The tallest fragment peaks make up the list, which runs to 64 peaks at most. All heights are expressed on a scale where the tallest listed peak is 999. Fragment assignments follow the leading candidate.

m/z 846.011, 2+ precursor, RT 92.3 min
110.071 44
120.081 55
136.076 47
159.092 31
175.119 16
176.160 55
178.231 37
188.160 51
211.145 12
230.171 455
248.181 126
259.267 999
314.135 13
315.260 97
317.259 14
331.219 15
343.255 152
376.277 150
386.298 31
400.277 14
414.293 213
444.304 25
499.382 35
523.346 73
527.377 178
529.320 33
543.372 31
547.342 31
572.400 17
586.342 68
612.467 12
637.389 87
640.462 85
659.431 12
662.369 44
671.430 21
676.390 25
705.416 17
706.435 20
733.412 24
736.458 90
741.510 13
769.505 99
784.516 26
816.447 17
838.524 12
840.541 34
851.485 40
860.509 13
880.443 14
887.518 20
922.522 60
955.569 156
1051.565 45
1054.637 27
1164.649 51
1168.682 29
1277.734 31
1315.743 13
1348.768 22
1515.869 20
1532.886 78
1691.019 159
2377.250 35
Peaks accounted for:
m/z 120.081: F immonium
m/z 230.171: tag ion
m/z 315.260: a1
m/z 343.255: b1
m/z 376.277: y1
m/z 386.298: a2
m/z 414.293: b2
m/z 499.382: a3
m/z 523.346: y2
m/z 527.377: b3
m/z 612.467: a4
m/z 637.389: y3
m/z 640.462: b4
m/z 736.458: y4
m/z 741.510: a5
m/z 769.505: b5
m/z 840.541: b6
m/z 851.485: y5
m/z 922.522: y6
m/z 955.569: b7
m/z 1051.565: y7
m/z 1054.637: b8
m/z 1164.649: y8
m/z 1168.682: b9
m/z 1277.734: y9
m/z 1315.743: b10
m/z 1348.768: y10
m/z 1691.019: precursor
Proposed peptides: {"[+229.1629]-LALLEADVNFK[+229.1629]": 0.99}
Modified residues: a TMT 6/10/11-plex tag on the N-terminus and a TMT 6/10/11-plex tag on K11; Chemical formula: C73[13C]8H133N15[15N]2O21; Calculated mass: 1690.0071 Da; Protein's organism: Bacillus subtilis; Measured neutral mass: 1690.007 Da; Order not fixed by the main ion series: none

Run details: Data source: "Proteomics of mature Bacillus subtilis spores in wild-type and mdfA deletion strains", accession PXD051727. Sample from Bacillus subtilis PY79. Cleavage enzyme: trypsin. Mass spectrometer: Orbitrap Fusion.